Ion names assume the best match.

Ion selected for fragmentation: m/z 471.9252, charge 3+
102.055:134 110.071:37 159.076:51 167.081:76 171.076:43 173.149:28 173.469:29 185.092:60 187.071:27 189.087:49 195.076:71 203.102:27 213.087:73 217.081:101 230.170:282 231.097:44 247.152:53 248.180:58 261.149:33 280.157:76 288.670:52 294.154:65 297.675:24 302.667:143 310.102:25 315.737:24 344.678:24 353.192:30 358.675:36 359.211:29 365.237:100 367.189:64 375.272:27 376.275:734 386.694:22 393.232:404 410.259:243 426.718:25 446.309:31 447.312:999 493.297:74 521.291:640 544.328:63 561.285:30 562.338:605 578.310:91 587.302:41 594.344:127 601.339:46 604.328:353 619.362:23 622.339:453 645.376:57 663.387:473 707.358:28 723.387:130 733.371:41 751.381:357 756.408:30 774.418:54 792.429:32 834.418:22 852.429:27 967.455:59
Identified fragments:
376.275	y(1) +K(+229.16)
447.312	y(2) +A
562.338	y(3) +D
663.387	y(4) +T
792.429	y(5) +E
393.232	b(1) +(+229.16)-Y
521.291	b(2) +Q
622.339	b(3) +T
751.381	b(4) +E
852.429	b(5) +T
967.455	b(6) +D
544.328	y(3)-H2O
645.376	y(4)-H2O
774.418	y(5)-H2O
604.328	b(3)-H2O
733.371	b(4)-H2O
834.418	b(5)-H2O
365.237	a(1)
493.297	a(2)
594.344	a(3)
723.387	a(4)
159.076	int. DA-CO
187.071	int. DA
189.087	int. TD-CO
203.102	int. TE-CO
213.087	int. TE-H2O
217.081	int. TD
231.097	int. TE
102.055	immonium E
230.170	whole tag
Interpretation: (+229.16)-YQTETDAK(+229.16) (confidence 99%)
Mods: a TMT 6/10/11-plex tag on the N-terminus and a TMT 6/10/11-plex tag on K8
Calculated monoisotopic mass: 1412.7553 Da
Precursor mass error: -1.1 ppm
Intensity explained: 79%
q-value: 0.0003
Taxon: Chaetomium thermophilum
Neutral mass: 1412.754 Da
Residues whose order the peaks leave open: none

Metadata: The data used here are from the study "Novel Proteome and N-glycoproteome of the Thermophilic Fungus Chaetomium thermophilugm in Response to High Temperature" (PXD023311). The biological material was derived from Thermochaetoides thermophila. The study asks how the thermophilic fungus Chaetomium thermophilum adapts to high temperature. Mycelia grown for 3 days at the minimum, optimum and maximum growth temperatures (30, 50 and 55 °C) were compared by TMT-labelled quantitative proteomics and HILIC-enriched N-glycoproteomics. Sample conditions: strain: CGMCC 3.17990; material: mycelium; medium: CCM medium; time: 3 days growth; temperature: 30, 50 and 55 °C mixed in one TMT set; fraction: 6. Digestion of the proteins employed trypsin. Instrument = Q Exactive Plus; fragmentation = HCD.